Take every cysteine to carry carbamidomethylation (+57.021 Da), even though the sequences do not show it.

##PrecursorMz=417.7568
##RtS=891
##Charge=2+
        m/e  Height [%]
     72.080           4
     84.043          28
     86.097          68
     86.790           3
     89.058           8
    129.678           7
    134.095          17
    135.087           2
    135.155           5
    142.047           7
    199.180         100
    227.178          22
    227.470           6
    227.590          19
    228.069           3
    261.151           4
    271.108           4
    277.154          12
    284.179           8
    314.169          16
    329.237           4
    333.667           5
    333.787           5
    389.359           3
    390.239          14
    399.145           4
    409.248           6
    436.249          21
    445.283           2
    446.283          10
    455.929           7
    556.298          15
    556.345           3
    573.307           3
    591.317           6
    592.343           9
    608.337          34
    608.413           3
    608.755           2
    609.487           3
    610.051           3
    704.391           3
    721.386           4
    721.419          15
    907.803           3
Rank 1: IIYIANK [fair]
Precursor neutral mass: 833.499 Da
Identified fragments: y2 (261.151), y4 (445.283), y5 (608.337), y6 (721.419), b2 (227.178), b3 (390.239), y5-NH3 (591.317), y6-NH3 (704.391), b5-H2O (556.345), a2 (199.180), p-NH3++ (409.248), int(IY) (277.154), immonium L/I (86.097)

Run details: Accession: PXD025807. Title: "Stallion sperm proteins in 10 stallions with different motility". The specimen is from Equus caballus. Sample conditions: material: spermatozoa; method: reversed-phase UHPLC, positive ESI, Q-TOF, auto MS/MS, label-free. The digestion used trypsin. Spectra were acquired by CID fragmentation.